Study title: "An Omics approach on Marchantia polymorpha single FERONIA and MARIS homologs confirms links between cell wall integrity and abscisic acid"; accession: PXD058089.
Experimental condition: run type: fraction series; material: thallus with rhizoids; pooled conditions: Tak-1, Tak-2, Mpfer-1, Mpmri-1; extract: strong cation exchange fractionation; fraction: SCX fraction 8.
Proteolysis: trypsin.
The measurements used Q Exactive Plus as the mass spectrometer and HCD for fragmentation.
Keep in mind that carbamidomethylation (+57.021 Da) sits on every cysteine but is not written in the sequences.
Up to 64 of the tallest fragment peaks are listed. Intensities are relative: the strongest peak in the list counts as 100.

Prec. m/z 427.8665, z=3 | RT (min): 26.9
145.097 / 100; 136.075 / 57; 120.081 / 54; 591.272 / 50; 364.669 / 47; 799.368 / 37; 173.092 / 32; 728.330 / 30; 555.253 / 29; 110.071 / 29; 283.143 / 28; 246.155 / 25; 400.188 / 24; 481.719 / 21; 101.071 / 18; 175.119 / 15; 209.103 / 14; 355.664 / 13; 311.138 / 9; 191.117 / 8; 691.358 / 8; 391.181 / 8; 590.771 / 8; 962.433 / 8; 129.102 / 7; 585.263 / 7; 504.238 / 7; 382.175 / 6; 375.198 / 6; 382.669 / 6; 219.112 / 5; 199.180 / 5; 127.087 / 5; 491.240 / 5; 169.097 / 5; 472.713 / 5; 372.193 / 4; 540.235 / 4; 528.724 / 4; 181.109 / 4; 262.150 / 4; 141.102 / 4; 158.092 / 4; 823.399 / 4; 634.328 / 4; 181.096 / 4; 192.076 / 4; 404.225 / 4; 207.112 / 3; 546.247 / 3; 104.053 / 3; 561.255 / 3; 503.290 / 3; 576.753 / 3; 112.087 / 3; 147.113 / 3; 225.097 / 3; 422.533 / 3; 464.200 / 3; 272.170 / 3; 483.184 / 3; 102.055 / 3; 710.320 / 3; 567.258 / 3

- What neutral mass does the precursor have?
  1280.578 Da, i.e. (m/z − 1.00728) × 3.

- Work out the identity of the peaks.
  - 145.097: a2
- 136.075: imm(Y)
- 120.081: imm(F)
- 591.272: y5
- 364.669: y6 2+
- 799.368: y7
- 173.092: b2
- 728.330: y6
- 555.253: y9 2+
- 110.071: imm(H)
- 283.143: internal FY-CO
- 246.155: y2
- 400.188: y7 2+
- 481.719: y8 2+
- 175.119: y1
- 209.103: internal AH
- 355.664: y6-H2O 2+
- 311.138: internal FY
- 191.117: internal AF-CO
- 391.181: y7-H2O 2+
- 590.771: y10 2+
- 962.433: y8
- 504.238: y4
- 382.175: internal AFY
- 375.198: y3
- 219.112: internal AF
- 472.713: y8-H2O 2+
- 181.109: internal AH-CO
- 158.092: y1-NH3
- 546.247: y9-H2O 2+
- 112.087: imm(R-NH3)
- 225.097: internal HS
- 483.184: internal HSEE
- 102.055: imm(E)
- 710.320: y6-H2O

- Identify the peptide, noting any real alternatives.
  TAFYAHSEEAR
Conf.: very strong, 99%
Likely also present: YGMVQTR/2 at m/z 427.71, with y3 404.225, y4 503.290, y5 634.328, y6 691.358